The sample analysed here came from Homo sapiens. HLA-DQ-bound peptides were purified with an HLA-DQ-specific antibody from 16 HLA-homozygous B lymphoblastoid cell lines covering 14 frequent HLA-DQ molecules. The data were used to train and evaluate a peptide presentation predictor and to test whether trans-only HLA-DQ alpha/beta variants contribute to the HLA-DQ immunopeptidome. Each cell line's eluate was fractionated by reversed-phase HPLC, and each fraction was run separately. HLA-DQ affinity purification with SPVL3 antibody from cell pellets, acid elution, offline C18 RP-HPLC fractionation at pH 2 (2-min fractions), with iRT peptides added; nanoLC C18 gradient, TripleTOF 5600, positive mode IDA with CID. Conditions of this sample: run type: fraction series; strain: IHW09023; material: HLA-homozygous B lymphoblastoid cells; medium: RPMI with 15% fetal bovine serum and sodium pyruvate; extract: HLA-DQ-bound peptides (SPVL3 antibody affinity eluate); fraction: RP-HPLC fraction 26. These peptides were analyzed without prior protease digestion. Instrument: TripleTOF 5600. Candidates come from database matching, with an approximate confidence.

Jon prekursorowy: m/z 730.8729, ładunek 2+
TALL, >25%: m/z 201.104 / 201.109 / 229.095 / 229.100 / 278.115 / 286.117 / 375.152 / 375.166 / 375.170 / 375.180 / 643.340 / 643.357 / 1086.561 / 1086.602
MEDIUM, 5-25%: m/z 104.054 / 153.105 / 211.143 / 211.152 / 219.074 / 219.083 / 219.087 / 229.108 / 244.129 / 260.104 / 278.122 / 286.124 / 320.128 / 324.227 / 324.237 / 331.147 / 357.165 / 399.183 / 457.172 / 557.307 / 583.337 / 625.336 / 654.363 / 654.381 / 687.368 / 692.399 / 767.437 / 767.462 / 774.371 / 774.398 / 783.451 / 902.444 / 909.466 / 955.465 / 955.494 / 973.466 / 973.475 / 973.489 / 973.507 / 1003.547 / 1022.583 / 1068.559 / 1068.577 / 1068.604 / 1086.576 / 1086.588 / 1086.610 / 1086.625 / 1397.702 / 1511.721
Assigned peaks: 278.115 is y3 +MGA, 375.170 is y4 +P, 687.368 is y7 +QAL, 219.083 is b2 +M(ox)A, 320.128 is b3 +T, 643.340 is b6 +PLL, 774.398 is b7 +M, 902.444 is b8 +Q, 973.489 is b9 +A, 1086.576 is b10 +L, 260.104 is y3-18, 357.165 is y4-18, 399.183 is b4-18, 625.336 is b6-18, 955.465 is b9-18, 1022.583 is b10-64, 1068.559 is b10-18, 286.124 is int. PMG, 324.227 is int. PLL, 331.147 is int. MQA, 583.337 is int. PLLMQ, 654.363 is int. PLLMQA, 104.054 is Imm-M
Peptide matches: {"M(ox)ATPLLMQALPMGA": "99%"}
Mods: oxidation on M1
Formula: C63H109N15O18S3
Calculated mass: 1459.7237 Da
Error: +5.2 ppm
Matched intensity: 35%
Bond coverage: 8 of 13
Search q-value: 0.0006
Protein match: HLA class II histocompatibility antigen gamma chain (CD74, P04233)
Protein positions: 109-122
Precursor neutral mass: 1459.731 Da
Residues whose order the peaks leave open: M1-A2, P4-L6, M12-A14